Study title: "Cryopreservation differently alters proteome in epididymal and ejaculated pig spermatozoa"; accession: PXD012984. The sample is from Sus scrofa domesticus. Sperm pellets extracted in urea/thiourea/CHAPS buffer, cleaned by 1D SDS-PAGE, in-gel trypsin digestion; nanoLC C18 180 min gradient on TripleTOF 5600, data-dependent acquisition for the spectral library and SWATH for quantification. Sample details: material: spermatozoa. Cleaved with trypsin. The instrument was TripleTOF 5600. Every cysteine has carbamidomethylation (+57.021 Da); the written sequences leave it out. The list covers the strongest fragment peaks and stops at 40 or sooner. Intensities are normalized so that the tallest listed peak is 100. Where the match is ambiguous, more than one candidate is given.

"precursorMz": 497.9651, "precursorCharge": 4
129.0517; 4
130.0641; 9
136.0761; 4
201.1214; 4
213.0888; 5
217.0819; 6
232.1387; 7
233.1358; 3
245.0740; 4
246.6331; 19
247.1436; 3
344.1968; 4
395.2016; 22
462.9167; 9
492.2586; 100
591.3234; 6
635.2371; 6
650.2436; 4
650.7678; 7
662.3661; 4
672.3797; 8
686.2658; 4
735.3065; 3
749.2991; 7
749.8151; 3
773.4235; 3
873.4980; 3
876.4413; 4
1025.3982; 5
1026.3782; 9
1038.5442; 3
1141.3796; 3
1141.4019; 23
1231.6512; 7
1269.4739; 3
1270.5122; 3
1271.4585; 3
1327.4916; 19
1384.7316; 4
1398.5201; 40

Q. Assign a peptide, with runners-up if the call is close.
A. DEDDEREHDWAVPYGR, high

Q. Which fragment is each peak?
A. y2 at 232.14, y3 at 395.20, y4 at 492.26, y4 2+ at 246.63, y5 at 591.32, y6 at 662.37, b2 at 245.07, b8 at 1026.38, b9 at 1141.40, b10 at 1327.49, b11 at 1398.52, b12 2+ at 749.30, a2 at 217.08, Imm-Y at 136.08